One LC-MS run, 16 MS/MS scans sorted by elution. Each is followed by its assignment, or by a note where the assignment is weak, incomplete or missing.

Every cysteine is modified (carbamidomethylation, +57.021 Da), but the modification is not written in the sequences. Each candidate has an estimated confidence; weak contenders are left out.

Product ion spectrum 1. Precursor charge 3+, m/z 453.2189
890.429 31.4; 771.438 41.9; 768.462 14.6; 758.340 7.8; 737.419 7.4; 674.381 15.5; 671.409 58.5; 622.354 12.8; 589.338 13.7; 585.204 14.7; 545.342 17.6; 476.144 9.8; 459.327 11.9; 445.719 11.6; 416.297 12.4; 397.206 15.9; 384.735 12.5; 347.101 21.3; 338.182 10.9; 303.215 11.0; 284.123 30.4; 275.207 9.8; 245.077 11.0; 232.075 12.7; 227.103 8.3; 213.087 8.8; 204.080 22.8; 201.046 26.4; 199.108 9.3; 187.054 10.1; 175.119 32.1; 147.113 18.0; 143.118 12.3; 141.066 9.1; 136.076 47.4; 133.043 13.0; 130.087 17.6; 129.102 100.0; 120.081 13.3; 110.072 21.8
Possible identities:
1) CADENPPDALKK	very strong, 99%
Explained intensity: 48%
Backbone bonds with an ion: 8 of 11
Order not fixed by the main ion series: C1-A2, P7-D8, A9-L10
Assignments: 129.10 (y1-H2O); 130.09 (y1-NH3); 133.04 (a1); 147.11 (y1); 204.08 (a2); 232.08 (b2); 275.21 (y2); 284.12 (int(PDA)); 347.10 (b3); 384.74 (y7^2+); 397.21 (int(PDAL)); 459.33 (y4); 476.14 (b4); 622.35 (int(PPDALK)); 671.41 (y6); 768.46 (y7)
Another precursor seems to contribute: KDDTEPEEIKR/3 at m/z 453.90, with 175.12 (y1); 303.22 (y2); 416.30 (y3); 545.34 (y4); 674.38 (y5); 771.44 (y6)

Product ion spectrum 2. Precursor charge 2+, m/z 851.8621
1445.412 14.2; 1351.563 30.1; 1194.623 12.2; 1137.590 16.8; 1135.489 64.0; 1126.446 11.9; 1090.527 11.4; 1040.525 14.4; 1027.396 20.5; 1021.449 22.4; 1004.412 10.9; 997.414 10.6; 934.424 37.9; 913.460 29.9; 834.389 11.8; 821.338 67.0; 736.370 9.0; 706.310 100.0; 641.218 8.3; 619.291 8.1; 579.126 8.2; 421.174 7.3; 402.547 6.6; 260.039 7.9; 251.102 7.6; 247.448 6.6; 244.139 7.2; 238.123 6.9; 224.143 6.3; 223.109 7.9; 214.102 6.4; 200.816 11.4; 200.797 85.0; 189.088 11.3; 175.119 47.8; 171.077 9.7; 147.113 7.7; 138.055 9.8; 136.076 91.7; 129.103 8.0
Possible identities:
1) TSYSENSLDSSNQDR	very strong, 99%
Explained intensity: 61%
Backbone bonds with an ion: 9 of 14
Order not fixed by the main ion series: T1-S2, S4-E5, S11-D14
Assignments: 136.08 (imm. Y); 171.08 (b2-H2O); 175.12 (y1); 189.09 (b2); 223.11 (int(SY-CO)); 251.10 (int(SY)); 421.17 (b4-H2O); 619.29 (y5); 706.31 (y6); 821.34 (y7); 934.42 (y8); 997.41 (b9); 1004.41 (y9-NH3); 1021.45 (y9); 1135.49 (y10); 1351.56 (y12)

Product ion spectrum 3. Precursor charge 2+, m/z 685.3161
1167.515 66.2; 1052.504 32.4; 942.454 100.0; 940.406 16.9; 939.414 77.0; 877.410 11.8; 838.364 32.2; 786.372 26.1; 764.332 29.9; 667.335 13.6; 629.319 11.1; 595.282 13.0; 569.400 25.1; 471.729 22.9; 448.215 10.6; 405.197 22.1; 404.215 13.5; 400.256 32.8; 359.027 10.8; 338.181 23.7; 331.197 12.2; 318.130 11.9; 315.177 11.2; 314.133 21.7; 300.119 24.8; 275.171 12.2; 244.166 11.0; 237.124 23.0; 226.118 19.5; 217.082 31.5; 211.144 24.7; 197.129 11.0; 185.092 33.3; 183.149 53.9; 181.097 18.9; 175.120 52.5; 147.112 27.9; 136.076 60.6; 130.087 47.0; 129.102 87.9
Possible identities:
1) TTDLTNEQEYR	very strong, 99%
Explained intensity: 36%
Backbone bonds with an ion: 7 of 10
Order not fixed by the main ion series: N6-E7, Q8-E9
Assignments: 136.08 (imm. Y); 175.12 (y1); 185.09 (b2-H2O); 300.12 (b3-H2O); 318.13 (b3); 338.18 (y2); 595.28 (y4); 838.36 (y6); 939.41 (y7); 1052.50 (y8); 1167.52 (y9)

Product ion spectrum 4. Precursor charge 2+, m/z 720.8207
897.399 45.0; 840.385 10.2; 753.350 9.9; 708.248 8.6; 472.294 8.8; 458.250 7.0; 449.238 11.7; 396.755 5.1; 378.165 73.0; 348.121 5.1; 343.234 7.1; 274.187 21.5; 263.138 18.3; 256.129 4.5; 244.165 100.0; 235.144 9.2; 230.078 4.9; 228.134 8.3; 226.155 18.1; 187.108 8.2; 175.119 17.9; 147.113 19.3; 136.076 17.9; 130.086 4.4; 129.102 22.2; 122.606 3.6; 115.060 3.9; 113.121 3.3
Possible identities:
1) DNSNLGSSSFQER	strong, 90%
Explained intensity: 18%
Backbone bonds with an ion: 5 of 12
Order not fixed by the main ion series: D1-N2, S3-L5, S8-E12
Assignments: 175.12 (y1); 230.08 (b2); 753.35 (y6); 840.39 (y7); 897.40 (y8)

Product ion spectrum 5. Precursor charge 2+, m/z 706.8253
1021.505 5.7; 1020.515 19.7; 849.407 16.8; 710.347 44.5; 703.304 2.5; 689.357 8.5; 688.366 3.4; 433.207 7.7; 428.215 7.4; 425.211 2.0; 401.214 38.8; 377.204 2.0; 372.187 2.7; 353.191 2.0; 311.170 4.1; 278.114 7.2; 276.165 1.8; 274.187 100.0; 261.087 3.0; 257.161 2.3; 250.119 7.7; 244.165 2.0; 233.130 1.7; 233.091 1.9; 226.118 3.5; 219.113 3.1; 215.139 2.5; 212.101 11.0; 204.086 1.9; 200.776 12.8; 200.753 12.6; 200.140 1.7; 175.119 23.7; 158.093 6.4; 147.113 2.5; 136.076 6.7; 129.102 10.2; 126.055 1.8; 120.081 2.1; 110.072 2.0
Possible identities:
1) NYDPNVPPDPER	strong, 90%
Explained intensity: 44%
Backbone bonds with an ion: 5 of 11
Order not fixed by the main ion series: N1-Y2, P4-V6, P7-D9, P10-E11
Assignments: 136.08 (imm. Y); 158.09 (y1-NH3); 175.12 (y1); 212.10 (int(PN)); 250.12 (a2); 261.09 (b2-NH3); 278.11 (b2); 311.17 (int(PNV)); 401.21 (y3); 703.30 (b6); 710.35 (y6); 1020.52 (y9)

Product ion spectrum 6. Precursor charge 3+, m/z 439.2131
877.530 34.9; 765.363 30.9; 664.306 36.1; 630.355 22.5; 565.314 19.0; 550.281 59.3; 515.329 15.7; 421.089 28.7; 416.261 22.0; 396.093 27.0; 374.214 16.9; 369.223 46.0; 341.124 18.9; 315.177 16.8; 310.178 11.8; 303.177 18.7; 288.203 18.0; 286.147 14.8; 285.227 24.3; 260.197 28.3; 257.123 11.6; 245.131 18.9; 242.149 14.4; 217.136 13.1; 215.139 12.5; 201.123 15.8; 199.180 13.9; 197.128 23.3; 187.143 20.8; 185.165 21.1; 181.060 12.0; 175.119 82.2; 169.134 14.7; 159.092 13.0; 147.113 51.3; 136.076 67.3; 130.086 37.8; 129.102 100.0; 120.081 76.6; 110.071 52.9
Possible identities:
1) KCHMEDVIQR	very strong, 99%
Explained intensity: 19%
Backbone bonds with an ion: 5 of 9
Order not fixed by the main ion series: K1-E5
Assignments: 110.07 (imm. H); 175.12 (y1); 286.15 (y2-NH3); 303.18 (y2); 416.26 (y3); 515.33 (y4); 630.36 (y5)

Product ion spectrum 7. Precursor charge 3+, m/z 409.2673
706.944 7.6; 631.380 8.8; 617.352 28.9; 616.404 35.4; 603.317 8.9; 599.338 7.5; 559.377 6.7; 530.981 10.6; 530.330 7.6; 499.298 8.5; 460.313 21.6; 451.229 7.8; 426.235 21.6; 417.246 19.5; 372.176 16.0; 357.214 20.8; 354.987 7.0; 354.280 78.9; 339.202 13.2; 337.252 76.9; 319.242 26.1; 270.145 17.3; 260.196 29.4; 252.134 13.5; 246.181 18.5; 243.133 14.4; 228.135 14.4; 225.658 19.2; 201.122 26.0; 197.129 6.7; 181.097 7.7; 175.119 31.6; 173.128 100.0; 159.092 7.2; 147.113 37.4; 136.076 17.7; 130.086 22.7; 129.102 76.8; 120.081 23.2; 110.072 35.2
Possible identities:
1) IKPTAVGVSLIK	strong, 90%
Explained intensity: 24%
Backbone bonds with an ion: 5 of 11
Order not fixed by the main ion series: I1-V6, S9-L10
Assignments: 129.10 (y1-H2O); 130.09 (y1-NH3); 147.11 (y1); 260.20 (y2); 460.31 (y4); 559.38 (y5); 616.40 (y6)

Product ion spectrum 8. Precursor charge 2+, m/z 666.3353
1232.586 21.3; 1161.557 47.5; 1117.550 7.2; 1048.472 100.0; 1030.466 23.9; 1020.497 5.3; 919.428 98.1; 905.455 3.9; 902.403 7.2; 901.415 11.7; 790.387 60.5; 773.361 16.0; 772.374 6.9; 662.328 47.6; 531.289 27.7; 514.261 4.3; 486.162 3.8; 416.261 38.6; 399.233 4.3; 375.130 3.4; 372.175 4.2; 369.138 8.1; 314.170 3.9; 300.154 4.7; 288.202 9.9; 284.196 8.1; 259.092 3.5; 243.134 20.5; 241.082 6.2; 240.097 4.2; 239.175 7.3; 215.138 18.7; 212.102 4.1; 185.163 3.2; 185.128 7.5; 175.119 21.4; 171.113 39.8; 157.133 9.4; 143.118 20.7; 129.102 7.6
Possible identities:
1) VALEEQMDQLR	very strong, 99%
Explained intensity: 92%
Backbone bonds with an ion: 10 of 10
Order not fixed by the main ion series: none
Assignments: 143.12 (a2); 157.13 (int(AL-CO)); 171.11 (b2); 175.12 (y1); 185.13 (int(AL)); 215.14 (int(LE-CO)); 241.08 (int(EE-H2O)); 243.13 (int(LE)); 259.09 (int(EE)); 284.20 (b3); 288.20 (y2); 314.17 (int(ALE)); 372.18 (int(LEE)); 375.13 (int(QMD)); 399.23 (y3-NH3); 416.26 (y3); 514.26 (y4-NH3); 531.29 (y4); 662.33 (y5); 772.37 (y6-H2O); 773.36 (y6-NH3); 790.39 (y6); 901.42 (y7-H2O); 902.40 (y7-NH3); 919.43 (y7); 1030.47 (y8-H2O); 1048.47 (y8); 1161.56 (y9); 1232.59 (y10)

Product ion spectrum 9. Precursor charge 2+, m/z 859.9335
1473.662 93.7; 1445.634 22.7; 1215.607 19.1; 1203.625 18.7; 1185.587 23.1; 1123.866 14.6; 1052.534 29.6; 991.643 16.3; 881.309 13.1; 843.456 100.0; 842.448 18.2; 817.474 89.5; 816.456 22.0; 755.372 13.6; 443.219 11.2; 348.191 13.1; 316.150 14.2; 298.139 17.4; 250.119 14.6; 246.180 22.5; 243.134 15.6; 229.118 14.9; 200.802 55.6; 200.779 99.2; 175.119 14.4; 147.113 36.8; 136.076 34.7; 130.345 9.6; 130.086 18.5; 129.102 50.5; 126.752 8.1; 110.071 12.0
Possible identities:
1) [+42.0106]-SIAQDRPELYEEVK	strong, 90%
Explained intensity: 34%
Backbone bonds with an ion: 5 of 13
Order not fixed by the main ion series: S1-I2, A3-L9
Assignments: 129.10 (y1-H2O); 130.09 (y1-NH3); 136.08 (imm. Y); 147.11 (y1); 243.13 (b2); 246.18 (y2); 1052.53 (b9); 1215.61 (b10); 1473.66 (b12)

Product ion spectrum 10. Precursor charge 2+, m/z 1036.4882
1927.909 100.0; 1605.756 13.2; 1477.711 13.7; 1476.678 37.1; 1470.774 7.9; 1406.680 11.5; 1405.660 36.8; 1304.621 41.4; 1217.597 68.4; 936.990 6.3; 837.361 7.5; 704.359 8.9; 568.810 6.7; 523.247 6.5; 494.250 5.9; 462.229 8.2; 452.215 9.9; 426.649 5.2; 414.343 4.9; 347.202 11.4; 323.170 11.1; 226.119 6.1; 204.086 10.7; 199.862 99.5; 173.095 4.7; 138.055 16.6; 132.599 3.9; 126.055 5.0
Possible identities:
1) SGPPQEATSPSSEILEDATR	strong, 90%
Explained intensity: 58%
Backbone bonds with an ion: 8 of 19
Order not fixed by the main ion series: S1-G2, P3-Q5, E6-A7, P10-I14, L15-E16, A18-R20
Assignments: 226.12 (int(PQ)); 323.17 (int(PPQ)); 347.20 (y3); 452.22 (int(PPQE)); 462.23 (y4); 523.25 (int(PPQEA)); 704.36 (y6); 837.36 (b9-H2O); 1217.60 (y11); 1304.62 (y12); 1405.66 (y13); 1605.76 (y15); 1927.91 (y18)

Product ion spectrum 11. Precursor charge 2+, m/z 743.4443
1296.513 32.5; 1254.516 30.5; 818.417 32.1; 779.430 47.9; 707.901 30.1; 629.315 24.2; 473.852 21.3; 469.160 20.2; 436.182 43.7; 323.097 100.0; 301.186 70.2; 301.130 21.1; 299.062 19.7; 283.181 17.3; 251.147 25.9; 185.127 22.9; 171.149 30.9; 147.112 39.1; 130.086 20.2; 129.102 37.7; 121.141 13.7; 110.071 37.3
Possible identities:
1) HLTIGSVAPPIVPGK	strong, 90%
Explained intensity: 38%
Backbone bonds with an ion: 4 of 14
Order not fixed by the main ion series: H1-L2, T3-A8, P9-V12, P13-G14
Assignments: 110.07 (imm. H); 129.10 (y1-H2O); 130.09 (y1-NH3); 147.11 (y1); 251.15 (b2); 301.19 (y3); 779.43 (b8)

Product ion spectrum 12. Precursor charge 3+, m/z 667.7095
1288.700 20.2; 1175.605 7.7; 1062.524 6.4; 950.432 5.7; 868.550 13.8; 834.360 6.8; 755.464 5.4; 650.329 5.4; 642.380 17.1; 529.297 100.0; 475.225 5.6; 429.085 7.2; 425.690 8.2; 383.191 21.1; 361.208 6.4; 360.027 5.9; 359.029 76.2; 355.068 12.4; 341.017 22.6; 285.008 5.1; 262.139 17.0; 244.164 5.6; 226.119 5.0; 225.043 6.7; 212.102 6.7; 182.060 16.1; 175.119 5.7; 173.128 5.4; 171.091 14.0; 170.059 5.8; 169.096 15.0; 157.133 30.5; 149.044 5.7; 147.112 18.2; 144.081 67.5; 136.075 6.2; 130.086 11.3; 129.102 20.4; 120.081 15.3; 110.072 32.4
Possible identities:
1) ALPNGSSVHNGVLIIPAVDK	strong, 90%
Explained intensity: 44%
Backbone bonds with an ion: 7 of 19
Order not fixed by the main ion series: A1-V12, P16-A17
Assignments: 110.07 (imm. H); 129.10 (y1-H2O); 130.09 (y1-NH3); 147.11 (y1); 157.13 (a2); 262.14 (y2); 361.21 (y3); 383.19 (int(PAVD)); 529.30 (y5); 642.38 (y6); 755.46 (y7); 868.55 (y8)

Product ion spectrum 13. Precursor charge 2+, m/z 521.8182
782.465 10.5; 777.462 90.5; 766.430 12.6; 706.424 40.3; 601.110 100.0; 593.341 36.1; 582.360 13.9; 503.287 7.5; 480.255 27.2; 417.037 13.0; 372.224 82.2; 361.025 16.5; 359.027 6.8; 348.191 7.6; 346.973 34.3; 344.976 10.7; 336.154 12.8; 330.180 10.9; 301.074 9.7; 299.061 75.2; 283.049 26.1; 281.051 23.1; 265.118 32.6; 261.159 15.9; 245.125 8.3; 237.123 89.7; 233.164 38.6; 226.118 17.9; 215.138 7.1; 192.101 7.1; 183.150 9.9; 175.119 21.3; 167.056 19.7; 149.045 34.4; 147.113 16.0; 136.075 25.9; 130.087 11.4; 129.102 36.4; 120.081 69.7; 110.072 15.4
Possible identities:
1) FLSLPIPQK	very strong, 99%
Explained intensity: 26%
Backbone bonds with an ion: 5 of 8
Order not fixed by the main ion series: F1-L2, P5-I6, P7-Q8
Assignments: 120.08 (imm. F); 129.10 (y1-H2O); 130.09 (y1-NH3); 147.11 (y1); 233.16 (a2); 261.16 (b2); 330.18 (b3-H2O); 348.19 (b3); 372.22 (y3); 582.36 (y5)
Another precursor seems to contribute: TYALLFASR/2 at m/z 521.29, with 175.12 (y1); 265.12 (b2); 336.15 (b3); 480.26 (y4); 593.34 (y5); 706.42 (y6); 777.46 (y7)

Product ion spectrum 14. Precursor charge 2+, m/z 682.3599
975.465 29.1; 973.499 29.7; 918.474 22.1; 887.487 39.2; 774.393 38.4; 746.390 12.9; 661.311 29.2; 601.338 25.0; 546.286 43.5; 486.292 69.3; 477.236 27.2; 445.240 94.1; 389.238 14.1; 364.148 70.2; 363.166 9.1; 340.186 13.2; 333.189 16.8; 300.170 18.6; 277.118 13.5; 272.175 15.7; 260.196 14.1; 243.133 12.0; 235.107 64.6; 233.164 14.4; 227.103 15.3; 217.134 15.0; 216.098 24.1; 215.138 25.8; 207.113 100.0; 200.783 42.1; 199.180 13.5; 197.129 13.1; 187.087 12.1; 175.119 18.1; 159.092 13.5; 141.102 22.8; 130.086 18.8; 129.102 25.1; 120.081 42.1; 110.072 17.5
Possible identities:
1) SFEILLDTPNSK	very strong, 99%
Explained intensity: 56%
Backbone bonds with an ion: 7 of 11
Order not fixed by the main ion series: S1-F2, P9-K12
Assignments: 120.08 (imm. F); 129.10 (y1-H2O); 130.09 (y1-NH3); 207.11 (a2); 215.14 (int(EI-CO)); 235.11 (b2); 243.13 (int(EI)); 277.12 (int(FE)); 364.15 (b3); 445.24 (y4); 477.24 (b4); 546.29 (y5); 661.31 (y6); 774.39 (y7); 887.49 (y8)

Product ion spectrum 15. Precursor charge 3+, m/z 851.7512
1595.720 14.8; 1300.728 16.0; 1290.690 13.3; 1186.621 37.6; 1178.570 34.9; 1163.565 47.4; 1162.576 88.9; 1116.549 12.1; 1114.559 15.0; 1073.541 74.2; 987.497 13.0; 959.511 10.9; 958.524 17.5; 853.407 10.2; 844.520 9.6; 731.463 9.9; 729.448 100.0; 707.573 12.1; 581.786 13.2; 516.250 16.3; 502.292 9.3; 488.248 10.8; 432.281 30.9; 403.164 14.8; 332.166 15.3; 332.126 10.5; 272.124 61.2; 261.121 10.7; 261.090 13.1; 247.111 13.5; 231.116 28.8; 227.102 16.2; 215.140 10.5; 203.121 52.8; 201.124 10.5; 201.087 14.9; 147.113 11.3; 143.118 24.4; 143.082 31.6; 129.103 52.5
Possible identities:
1) MVTPEM[+15.9949]ANPYLKPPSMSTSQSLK	weak, 55%
Assignments: 129.10 (y1-H2O); 147.11 (y1); 203.12 (a2); 231.12 (b2); 332.17 (b3); 403.16 (int(PSMS)); 488.25 (int(NPYL)); 581.79 (y11^2+); 1162.58 (y11); 1290.69 (y12)

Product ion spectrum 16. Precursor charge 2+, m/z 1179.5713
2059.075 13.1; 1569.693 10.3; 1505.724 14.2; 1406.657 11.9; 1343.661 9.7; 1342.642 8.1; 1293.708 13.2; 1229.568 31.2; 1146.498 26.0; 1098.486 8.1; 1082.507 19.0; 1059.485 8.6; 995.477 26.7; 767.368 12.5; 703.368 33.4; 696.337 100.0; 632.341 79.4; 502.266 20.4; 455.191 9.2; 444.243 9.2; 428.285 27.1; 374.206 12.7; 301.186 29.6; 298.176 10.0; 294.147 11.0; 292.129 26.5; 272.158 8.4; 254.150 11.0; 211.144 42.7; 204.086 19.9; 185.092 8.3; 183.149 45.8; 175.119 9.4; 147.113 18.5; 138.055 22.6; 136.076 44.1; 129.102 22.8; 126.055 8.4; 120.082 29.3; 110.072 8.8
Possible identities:
1) ISSPIYQYLFSYEAPTGFM[+15.9949]K	strong, 90%
Explained intensity: 55%
Backbone bonds with an ion: 8 of 19
Order not fixed by the main ion series: I1-Q7, L9-F10, Y12-E13, P15-F18
Assignments: 120.08 (imm. F); 129.10 (y1-H2O); 136.08 (imm. Y); 147.11 (y1); 294.15 (y2); 298.18 (int(SPI)); 374.21 (int(PIY)); 455.19 (int(YQY)); 502.27 (int(PIYQ)); 632.34 (y6-CH4SO); 696.34 (y6); 767.37 (y7); 995.48 (y9-CH4SO); 1059.49 (y9); 1082.51 (y10-CH4SO); 1146.50 (y10); 1406.66 (y12); 1505.72 (y13-CH4SO); 1569.69 (y13)

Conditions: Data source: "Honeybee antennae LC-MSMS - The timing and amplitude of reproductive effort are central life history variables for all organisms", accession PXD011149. Sample species: Apis mellifera. The study asks why honey bees selected for royal jelly production raise far more queens, focusing on sensory differences in nurse bees. Antennal proteomes of nurse bees from unselected Italian bees and royal jelly bees (3 colonies each) were compared by label-free quantification. Protein cleavage by trypsin. The data come from Q Exactive.